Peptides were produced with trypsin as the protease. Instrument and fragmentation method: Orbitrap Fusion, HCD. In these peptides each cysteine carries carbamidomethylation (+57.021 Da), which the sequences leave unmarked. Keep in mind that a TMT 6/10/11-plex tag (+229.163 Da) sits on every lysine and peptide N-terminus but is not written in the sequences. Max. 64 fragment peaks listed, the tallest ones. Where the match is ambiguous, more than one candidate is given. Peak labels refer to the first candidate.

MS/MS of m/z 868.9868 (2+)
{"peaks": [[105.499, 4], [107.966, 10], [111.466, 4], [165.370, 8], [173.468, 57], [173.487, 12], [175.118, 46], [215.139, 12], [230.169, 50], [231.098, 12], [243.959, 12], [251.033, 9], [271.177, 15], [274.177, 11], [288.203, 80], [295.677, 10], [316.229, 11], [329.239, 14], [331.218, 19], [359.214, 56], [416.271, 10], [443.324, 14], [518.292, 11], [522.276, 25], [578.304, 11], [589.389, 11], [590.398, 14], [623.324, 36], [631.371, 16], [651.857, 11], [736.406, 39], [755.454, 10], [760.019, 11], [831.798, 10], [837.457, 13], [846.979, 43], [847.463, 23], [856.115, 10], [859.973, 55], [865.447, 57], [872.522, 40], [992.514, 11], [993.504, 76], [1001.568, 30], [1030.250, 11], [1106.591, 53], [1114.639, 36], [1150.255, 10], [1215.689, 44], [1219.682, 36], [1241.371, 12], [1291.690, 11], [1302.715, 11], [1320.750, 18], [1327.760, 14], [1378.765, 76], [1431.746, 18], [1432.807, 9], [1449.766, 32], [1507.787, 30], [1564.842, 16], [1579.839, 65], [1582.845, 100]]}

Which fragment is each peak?
m/z 175.118: y1
m/z 215.139: internal TL
m/z 230.169: intact tag
m/z 231.098: internal TE
m/z 271.177: y2-NH3
m/z 288.203: y2
m/z 331.218: a1
m/z 359.214: b1
m/z 518.292: y4
m/z 522.276: b2
m/z 623.324: b3
m/z 631.371: y5
m/z 736.406: b4
m/z 837.457: a5
m/z 859.973: precursor-H2O²⁺
m/z 865.447: b5
m/z 872.522: y7
m/z 993.504: b6
m/z 1001.568: y8
m/z 1106.591: b7
m/z 1114.639: y9
m/z 1215.689: y10
m/z 1219.682: b8
m/z 1302.715: b9-H2O
m/z 1378.765: y11
m/z 1431.746: b10-H2O
m/z 1449.766: b10

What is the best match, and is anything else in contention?
EYTLEQLLTEIR [near certain]

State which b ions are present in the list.
b1, b2, b3, b4, b5, b6, b7, b8 and b10.